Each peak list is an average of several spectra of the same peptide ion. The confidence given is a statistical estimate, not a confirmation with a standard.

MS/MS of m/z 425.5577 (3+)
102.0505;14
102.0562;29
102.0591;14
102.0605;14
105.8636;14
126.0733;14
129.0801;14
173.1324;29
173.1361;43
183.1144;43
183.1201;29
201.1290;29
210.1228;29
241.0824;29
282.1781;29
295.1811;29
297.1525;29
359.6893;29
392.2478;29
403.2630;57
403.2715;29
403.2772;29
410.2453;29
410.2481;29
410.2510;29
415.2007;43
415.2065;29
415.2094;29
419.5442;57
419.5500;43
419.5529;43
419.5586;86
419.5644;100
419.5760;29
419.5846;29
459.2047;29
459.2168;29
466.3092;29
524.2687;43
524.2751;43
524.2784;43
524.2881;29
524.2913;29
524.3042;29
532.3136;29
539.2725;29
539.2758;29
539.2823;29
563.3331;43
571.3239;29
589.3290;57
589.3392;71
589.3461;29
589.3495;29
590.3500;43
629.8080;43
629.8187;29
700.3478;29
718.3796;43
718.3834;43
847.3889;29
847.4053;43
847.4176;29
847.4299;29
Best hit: QVSIEEGEGKAK (confidence 99%)
Modifications: none
Molecular formula: C53H91N15O21
Calculated monoisotopic mass: 1273.6514 Da
Matched peaks: [(403.2630, "y4"), (532.3136, "y5"), (589.3290, "y6"), (718.3796, "y7"), (359.6893, "y7 2+"), (847.4176, "y8"), (524.2687, "y10 2+"), (201.1290, "y2-NH3"), (571.3239, "y6-H2O"), (700.3478, "y7-H2O"), (415.2065, "y8-H2O 2+"), (210.1228, "b2-H2O"), (297.1525, "b3-H2O"), (410.2453, "b4-H2O"), (539.2823, "b5-H2O"), (419.5529, "precursor-H2O 3+"), (459.2047, "int. SIEE"), (102.0562, "immonium E")]

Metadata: Source organism: Zea mays. The peptide ions were fragmented by CID.